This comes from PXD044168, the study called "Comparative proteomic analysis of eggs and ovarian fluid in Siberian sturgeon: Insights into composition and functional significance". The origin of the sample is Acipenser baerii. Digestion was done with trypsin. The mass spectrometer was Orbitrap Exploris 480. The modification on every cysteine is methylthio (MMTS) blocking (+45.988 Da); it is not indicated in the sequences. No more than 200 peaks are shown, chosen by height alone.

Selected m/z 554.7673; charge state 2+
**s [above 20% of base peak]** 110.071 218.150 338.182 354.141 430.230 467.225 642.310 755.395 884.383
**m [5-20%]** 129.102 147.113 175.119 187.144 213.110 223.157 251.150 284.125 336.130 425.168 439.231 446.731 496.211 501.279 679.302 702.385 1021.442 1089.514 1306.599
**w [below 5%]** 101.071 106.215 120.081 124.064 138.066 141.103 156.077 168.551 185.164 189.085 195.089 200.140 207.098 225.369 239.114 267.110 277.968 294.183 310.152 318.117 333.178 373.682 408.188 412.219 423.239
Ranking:
#1 SEHIPDPDAK (0.99)
PTMs: none; Theoretical neutral mass: 1107.5197 Da; Precursor mass error: +0.4 ppm; Order taken from the database: S1-E2, P5-D6
Annotated peaks: 354.141 is b3 | 430.230 is y4 | 642.310 is y6 | 110.071 is H immonium | 218.150 is y2 | 467.225 is b4 | 755.395 is y7 | 129.102 is y1-H2O | 251.150 is int(HI) | 679.302 is b6 | 336.130 is b3-H2O | 446.731 is y8++ | 439.231 is a4 | 223.157 is int(HI-CO) | 147.113 is y1 | 284.125 is int(PDA) | 425.168 is int(PDPD) | 412.219 is y4-H2O | 189.085 is a2 | 239.114 is int(EH-CO) | 200.140 is y2-H2O | 267.110 is int(EH) | 333.178 is y3